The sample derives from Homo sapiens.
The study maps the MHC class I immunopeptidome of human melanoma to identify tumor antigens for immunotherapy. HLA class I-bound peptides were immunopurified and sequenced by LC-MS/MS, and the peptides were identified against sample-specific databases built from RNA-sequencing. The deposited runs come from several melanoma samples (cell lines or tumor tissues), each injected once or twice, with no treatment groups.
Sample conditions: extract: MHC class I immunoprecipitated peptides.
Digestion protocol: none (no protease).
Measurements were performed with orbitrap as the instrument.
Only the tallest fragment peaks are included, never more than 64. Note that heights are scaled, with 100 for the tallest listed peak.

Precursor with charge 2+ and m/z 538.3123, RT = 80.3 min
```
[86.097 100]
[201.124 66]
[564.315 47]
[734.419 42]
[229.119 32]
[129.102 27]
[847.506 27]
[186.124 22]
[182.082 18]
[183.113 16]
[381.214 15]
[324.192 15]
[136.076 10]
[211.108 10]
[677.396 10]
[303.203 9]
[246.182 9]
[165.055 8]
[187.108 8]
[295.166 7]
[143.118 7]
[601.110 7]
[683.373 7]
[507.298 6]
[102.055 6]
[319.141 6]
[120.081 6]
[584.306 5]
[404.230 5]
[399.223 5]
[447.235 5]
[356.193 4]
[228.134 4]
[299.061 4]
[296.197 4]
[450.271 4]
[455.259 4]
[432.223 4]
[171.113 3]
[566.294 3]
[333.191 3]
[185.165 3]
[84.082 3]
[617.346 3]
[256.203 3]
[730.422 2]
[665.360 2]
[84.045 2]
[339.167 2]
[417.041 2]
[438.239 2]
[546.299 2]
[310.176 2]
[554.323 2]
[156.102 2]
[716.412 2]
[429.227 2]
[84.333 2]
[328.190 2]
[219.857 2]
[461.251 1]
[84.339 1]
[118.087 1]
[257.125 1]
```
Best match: EVIGIGGFGKV
Confidence: 0.99
Not ruled out: none found
Modified residues: none
Elemental formula: C50H82N12O14
Calculated mass: 1074.6073 Da
Error: +2.5 ppm
Explained intensity: 71%
Bonds covered: 9 of 10
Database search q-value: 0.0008
From protein: Mitogen-activated protein kinase kinase kinase 11 (MAP3K11, Q16584)
Protein positions: 121-131
Peak annotations: 86.10 is Imm-L/I | 201.12 is a2 | 564.32 is y6 | 734.42 is y8 | 229.12 is b2 | 847.51 is y9 | 186.12 is internal-GK | 381.21 is b4-18 | 324.19 is b3-18 | 211.11 is b2-18 | 677.40 is y7 | 303.20 is y3 | 246.18 is y2 | 143.12 is internal-IG-28 | 507.30 is y5 | 102.06 is a1 | 319.14 is internal-GGFG | 120.08 is Imm-F | 399.22 is b4 | 228.13 is internal-GIG | 450.27 is y4 | 171.11 is internal-IG | 333.19 is internal-FGK | 84.08 is Imm-K-17 | 84.05 is Imm-E-18 | 118.09 is y1